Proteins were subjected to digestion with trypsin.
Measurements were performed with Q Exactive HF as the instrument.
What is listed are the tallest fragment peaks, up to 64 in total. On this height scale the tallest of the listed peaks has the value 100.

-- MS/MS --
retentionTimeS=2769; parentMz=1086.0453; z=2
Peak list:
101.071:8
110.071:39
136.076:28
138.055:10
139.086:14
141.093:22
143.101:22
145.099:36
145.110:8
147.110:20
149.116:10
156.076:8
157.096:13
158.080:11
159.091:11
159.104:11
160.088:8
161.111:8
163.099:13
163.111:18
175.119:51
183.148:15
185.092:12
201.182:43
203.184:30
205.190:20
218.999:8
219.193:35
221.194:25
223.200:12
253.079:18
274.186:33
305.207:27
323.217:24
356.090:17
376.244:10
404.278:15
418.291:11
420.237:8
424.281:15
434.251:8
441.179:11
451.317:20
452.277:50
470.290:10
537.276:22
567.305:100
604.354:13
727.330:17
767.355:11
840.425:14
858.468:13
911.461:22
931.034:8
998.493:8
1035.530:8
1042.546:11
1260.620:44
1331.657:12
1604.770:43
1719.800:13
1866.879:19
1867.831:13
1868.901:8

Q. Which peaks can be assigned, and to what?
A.
b2	567.305
y1	175.119
b1	452.277
y12	1260.620
y15	1604.770
b5	911.461
y5	537.276
b3	727.330
a1	424.281
b4	840.425
y16	1719.800
y13	1331.657
y7	767.355

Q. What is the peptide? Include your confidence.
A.
- [iTRAQ8plex]-FN[Deamidated]C[Carbamidomethyl]IAPGPIETEGAFSR, 99%